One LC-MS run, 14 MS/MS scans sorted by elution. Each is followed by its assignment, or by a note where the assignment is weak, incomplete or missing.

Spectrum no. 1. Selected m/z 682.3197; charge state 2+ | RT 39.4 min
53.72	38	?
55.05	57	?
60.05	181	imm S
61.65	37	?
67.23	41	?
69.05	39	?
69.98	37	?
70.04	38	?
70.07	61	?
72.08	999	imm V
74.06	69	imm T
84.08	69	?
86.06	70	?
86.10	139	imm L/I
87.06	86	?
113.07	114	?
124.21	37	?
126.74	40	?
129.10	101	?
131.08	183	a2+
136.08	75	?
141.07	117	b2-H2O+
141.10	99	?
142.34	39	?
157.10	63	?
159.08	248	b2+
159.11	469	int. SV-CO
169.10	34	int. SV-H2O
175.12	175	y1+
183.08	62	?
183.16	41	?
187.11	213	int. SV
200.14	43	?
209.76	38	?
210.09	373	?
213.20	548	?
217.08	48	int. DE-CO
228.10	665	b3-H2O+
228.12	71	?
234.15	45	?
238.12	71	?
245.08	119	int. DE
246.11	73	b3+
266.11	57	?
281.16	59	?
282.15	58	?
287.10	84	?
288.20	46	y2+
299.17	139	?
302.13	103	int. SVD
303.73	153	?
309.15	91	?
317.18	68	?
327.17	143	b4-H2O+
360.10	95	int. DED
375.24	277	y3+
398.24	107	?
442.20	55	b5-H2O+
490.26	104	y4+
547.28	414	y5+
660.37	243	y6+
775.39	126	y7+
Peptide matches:
1. GTSVDEDLGDSIR	99%
Modified residues: none; Elemental formula: C54H90N16O25; Bond coverage: 9 of 12; Protein match: Cell division protein FtsZ (ftsZ, A0A3F3GWZ9); Residues whose order the peaks leave open: G1-T2, V4-E6

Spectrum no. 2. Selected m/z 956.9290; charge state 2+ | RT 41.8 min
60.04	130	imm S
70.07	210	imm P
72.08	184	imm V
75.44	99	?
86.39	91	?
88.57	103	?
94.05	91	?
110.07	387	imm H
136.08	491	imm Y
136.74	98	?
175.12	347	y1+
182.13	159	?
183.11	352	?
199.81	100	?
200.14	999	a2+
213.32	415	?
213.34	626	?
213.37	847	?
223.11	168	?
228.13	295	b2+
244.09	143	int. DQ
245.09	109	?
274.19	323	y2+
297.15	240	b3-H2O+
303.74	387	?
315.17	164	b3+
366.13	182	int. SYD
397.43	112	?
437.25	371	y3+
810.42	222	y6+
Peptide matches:
1. QVSYDQEDHPFEYVR isolated at M+1	75%

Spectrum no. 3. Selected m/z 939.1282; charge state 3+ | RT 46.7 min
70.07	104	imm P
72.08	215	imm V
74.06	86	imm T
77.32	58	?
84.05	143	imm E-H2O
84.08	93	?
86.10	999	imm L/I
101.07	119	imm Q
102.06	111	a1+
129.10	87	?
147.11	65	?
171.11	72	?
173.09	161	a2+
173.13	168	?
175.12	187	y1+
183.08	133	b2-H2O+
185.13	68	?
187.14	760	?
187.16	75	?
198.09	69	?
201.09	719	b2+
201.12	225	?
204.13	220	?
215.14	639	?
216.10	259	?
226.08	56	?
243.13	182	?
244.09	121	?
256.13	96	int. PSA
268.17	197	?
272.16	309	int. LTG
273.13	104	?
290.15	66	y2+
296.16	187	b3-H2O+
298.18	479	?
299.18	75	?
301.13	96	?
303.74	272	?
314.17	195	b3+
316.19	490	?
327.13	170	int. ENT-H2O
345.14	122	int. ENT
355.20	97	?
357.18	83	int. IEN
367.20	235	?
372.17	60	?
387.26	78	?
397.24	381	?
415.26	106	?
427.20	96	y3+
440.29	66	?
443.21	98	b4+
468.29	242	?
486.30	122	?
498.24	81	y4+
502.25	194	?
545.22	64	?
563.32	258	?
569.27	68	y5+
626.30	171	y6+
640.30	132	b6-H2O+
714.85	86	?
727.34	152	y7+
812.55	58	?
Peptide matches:
1. EAIENTPSAFNSQSTQAVVLTGAAHDR isolated at M+1	90%
Modified residues: none; Elemental formula: C118H188N36O44; Bond coverage: 10 of 26; Protein match: Fatty acid repression mutant protein (Predicted oxidoreductase) (FMR2) (FTRO_0070280, A0A3F3H4A5); Residues whose order the peaks leave open: E1-A2, N5-L20

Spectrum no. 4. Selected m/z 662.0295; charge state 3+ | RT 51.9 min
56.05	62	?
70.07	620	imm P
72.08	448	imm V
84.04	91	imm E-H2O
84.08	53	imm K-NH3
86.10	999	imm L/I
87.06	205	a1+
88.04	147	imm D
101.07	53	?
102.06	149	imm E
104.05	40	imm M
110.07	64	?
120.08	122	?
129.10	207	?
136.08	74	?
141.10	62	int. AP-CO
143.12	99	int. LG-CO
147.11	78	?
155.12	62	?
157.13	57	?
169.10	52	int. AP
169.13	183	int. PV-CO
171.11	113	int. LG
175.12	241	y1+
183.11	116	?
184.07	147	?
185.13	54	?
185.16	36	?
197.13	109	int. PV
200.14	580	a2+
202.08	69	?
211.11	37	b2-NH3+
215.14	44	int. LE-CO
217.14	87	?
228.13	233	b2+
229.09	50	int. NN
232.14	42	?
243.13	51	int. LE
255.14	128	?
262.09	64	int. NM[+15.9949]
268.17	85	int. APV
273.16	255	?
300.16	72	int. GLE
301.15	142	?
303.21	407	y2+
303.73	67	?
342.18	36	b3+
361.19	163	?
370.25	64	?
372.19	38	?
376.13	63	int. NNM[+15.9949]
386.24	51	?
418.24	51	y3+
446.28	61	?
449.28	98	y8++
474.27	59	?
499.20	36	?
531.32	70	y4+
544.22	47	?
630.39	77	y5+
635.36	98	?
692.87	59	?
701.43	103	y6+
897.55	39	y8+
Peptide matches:
1. NLNNM[+15.9949]LGLEAPVAVIDKR isolated at M+1	99%
Modified residues: oxidation on M5; Elemental formula: C85H147N25O27S; Bond coverage: 9 of 17; Protein match: Ribose-phosphate pyrophosphokinase (prsA, A0A3F3HGJ3); Residues whose order the peaks leave open: N1-L2, N4-A10, P11-V12

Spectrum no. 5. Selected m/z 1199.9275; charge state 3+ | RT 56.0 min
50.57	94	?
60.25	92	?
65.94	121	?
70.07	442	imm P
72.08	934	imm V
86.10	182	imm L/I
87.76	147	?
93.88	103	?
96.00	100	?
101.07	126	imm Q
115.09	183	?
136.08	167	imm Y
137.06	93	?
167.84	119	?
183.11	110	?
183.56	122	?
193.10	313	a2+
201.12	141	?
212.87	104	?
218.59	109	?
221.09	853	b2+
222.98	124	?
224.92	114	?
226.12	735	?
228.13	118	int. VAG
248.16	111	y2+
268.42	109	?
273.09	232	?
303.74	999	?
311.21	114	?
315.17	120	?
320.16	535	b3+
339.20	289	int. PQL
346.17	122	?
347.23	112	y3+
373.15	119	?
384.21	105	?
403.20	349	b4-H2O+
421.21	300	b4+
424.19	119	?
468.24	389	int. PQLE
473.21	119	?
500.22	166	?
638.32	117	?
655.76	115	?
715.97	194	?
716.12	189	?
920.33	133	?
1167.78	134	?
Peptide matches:
1. GYVTNPQLEPIVNDDDQLNVAGAVGNHGSFQVTK isolated at M+1	55%

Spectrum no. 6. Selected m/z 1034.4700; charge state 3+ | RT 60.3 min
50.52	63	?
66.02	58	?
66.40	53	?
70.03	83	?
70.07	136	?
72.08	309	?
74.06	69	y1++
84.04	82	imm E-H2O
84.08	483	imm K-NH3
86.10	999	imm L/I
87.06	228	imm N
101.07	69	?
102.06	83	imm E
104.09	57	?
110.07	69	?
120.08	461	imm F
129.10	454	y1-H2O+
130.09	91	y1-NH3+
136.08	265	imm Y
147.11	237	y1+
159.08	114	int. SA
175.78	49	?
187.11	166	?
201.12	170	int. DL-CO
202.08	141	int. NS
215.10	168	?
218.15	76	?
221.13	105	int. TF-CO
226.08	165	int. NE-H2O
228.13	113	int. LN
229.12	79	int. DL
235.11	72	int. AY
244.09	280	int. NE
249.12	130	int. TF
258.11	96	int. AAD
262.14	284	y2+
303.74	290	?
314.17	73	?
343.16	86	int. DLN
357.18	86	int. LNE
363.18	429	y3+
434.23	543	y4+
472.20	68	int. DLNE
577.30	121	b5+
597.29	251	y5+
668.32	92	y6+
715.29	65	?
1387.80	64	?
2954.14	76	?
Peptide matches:
1. KTFAETFADDNSAADLNEYLDTAYATDK isolated at M+1	85%
Modified residues: none; Elemental formula: C135H198N32O52; Bond coverage: 7 of 27; Residues whose order the peaks leave open: K1-E5, T6-T22

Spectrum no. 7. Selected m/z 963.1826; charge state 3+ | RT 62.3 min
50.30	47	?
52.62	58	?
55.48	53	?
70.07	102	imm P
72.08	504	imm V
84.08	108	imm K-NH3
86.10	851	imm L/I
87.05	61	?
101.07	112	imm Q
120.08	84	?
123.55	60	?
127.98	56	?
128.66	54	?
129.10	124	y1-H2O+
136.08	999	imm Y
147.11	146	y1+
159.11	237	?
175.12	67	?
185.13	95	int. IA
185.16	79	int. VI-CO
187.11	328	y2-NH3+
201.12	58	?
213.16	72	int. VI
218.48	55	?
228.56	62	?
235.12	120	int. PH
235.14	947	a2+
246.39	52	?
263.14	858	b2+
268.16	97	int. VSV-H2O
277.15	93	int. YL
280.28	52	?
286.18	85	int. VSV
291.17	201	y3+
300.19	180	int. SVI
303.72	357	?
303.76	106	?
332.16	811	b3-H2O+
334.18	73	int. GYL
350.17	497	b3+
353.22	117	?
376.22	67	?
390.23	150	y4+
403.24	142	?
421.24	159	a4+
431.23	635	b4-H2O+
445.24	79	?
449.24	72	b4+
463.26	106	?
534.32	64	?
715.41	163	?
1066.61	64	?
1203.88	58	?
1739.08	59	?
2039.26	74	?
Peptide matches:
1. YVSVIAN[+0.9840]GGYLVQPHLVGSVLQSDVSGK	55%

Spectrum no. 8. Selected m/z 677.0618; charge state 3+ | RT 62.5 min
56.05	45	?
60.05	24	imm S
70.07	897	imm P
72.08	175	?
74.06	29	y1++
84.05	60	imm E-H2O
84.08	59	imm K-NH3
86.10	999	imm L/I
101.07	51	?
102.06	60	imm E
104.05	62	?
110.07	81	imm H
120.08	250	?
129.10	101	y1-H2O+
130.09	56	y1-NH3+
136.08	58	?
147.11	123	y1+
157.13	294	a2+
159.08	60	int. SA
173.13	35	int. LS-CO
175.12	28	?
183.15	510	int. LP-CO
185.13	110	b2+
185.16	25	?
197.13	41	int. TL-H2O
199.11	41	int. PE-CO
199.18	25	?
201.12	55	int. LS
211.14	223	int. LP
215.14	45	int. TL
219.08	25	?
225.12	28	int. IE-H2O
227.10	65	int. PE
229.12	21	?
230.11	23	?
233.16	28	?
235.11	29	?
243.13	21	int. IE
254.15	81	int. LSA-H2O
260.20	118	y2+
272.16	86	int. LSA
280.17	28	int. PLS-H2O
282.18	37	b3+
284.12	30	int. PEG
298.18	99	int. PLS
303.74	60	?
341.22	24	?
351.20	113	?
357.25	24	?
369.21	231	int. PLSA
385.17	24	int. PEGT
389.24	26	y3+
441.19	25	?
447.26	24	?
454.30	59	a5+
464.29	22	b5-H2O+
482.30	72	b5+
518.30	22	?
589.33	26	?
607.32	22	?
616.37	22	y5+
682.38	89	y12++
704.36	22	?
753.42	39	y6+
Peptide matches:
1. ALPLSAIPEGTLIHNIELK	80%

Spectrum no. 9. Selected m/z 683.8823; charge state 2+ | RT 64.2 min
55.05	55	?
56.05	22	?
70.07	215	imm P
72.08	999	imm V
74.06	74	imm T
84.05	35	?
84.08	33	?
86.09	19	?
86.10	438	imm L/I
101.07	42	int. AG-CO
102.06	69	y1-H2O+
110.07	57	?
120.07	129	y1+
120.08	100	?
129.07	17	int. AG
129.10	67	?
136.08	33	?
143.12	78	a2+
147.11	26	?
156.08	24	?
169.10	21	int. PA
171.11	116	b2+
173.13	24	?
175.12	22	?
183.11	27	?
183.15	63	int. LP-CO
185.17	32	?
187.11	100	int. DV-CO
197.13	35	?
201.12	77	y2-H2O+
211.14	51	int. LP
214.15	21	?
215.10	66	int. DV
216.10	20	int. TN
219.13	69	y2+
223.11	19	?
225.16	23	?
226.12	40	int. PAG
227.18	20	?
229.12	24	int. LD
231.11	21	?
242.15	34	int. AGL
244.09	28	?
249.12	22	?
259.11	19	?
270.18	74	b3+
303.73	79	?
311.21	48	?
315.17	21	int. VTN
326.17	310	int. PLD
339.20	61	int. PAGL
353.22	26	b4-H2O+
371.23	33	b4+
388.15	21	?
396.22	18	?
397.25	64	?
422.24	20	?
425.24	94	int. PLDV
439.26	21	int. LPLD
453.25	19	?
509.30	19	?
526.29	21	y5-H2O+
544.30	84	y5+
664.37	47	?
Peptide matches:
1. GIVTNPAGLPLDVT	75%

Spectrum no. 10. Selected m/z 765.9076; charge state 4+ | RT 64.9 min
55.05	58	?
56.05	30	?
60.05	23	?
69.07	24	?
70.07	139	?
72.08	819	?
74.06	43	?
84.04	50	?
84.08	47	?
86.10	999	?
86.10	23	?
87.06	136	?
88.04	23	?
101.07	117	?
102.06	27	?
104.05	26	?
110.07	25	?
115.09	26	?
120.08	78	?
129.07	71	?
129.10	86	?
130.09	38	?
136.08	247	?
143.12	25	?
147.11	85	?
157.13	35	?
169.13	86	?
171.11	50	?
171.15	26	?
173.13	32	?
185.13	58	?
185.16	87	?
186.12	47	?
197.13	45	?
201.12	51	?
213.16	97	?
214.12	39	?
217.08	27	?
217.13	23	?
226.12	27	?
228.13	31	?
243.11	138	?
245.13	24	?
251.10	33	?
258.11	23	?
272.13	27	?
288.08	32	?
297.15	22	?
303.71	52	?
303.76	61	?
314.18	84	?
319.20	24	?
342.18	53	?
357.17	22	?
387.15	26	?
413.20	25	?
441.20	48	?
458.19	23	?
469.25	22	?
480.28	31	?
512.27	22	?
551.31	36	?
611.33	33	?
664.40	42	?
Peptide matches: unknown

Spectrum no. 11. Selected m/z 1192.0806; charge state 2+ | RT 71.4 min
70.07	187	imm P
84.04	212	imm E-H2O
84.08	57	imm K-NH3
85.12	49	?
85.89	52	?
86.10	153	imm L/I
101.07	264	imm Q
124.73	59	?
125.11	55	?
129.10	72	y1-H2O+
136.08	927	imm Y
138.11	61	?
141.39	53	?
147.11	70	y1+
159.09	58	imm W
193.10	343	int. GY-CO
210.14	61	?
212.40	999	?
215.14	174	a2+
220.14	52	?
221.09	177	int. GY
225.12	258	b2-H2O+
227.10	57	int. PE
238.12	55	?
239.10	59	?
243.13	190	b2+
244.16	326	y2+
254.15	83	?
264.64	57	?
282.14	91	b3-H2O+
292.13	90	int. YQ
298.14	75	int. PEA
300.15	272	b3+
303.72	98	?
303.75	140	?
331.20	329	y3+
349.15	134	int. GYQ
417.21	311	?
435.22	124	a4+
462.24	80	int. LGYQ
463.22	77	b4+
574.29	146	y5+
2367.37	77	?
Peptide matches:
1. ELGYQPEAM[+15.9949]DNFIGLLGWSPK isolated at M+2	90%
Modified residues: oxidation on M9; Elemental formula: C109H161N25O33S; Bond coverage: 7 of 20; Protein match: Glutamate--tRNA ligase (gltX, A0ABM9N0E0); Residues whose order the peaks leave open: E1-L2, Q5-L16, G17-W18

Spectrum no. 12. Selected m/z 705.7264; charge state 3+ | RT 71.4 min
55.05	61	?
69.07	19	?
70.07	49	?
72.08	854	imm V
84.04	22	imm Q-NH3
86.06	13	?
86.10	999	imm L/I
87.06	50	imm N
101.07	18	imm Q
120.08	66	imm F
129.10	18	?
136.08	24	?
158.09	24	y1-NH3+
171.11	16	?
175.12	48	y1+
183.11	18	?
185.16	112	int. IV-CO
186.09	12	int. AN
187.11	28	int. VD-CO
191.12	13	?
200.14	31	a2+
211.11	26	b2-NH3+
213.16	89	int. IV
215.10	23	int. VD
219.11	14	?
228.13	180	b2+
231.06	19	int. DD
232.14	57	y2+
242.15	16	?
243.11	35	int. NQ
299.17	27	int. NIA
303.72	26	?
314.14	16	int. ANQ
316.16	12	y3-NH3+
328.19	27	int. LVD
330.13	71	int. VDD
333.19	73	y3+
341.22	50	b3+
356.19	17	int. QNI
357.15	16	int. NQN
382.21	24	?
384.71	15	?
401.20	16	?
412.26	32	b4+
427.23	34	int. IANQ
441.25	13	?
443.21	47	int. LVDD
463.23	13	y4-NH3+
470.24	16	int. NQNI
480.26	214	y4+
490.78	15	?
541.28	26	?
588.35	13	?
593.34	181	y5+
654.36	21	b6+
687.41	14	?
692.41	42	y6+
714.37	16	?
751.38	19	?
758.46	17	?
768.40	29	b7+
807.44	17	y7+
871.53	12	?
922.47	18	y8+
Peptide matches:
1. LNIANQNIVLVDDVLFTGR isolated at M+1	99%
Modified residues: none; Elemental formula: C94H156N26O29; Bond coverage: 13 of 18; Protein match: Bifunctional protein PyrR (pyrR, A0A3F3GWE0); Residues whose order the peaks leave open: L1-N2, N5-Q6, I8-V11

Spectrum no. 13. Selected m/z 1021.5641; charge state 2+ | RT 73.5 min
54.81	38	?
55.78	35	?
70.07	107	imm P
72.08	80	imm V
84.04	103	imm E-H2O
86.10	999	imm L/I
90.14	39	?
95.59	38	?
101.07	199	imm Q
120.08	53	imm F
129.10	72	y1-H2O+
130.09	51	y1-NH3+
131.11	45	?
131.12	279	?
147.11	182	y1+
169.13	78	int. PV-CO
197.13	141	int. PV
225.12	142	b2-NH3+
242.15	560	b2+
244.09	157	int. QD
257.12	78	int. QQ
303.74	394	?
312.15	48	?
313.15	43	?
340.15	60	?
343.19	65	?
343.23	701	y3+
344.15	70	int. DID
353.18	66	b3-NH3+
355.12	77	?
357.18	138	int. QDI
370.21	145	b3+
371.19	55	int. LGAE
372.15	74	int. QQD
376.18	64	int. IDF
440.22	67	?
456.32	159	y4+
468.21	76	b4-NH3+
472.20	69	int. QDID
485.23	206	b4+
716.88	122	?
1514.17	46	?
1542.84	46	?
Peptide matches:
1. LQQDIDFITAALGAEIPVK	90%
Modified residues: none; Elemental formula: C93H152N22O29; Bond coverage: 6 of 18; Residues whose order the peaks leave open: L1-Q2, I5-E15, P17-V18

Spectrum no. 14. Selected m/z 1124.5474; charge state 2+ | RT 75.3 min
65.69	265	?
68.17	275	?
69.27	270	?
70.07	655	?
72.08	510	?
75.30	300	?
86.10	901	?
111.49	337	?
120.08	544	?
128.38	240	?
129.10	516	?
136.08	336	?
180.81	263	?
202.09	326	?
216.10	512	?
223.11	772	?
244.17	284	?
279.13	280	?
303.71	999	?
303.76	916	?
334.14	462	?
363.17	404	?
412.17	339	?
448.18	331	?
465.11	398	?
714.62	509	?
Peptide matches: no confident match

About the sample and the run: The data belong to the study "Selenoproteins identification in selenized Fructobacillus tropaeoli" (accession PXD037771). Sample organism: Fructobacillus tropaeoli. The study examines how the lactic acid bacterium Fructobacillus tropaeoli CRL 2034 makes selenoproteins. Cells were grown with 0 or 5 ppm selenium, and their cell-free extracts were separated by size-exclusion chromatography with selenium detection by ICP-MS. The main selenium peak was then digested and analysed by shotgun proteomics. Sample conditions: strain: CRL 2034; material: cell-free extract; medium: MRSf; time: 24 h growth; extract: size-exclusion chromatography selenium peak fraction, trypsin digest. The protein sample was treated with trypsin for digestion. Spectra were recorded on Q Exactive HF using HCD fragmentation.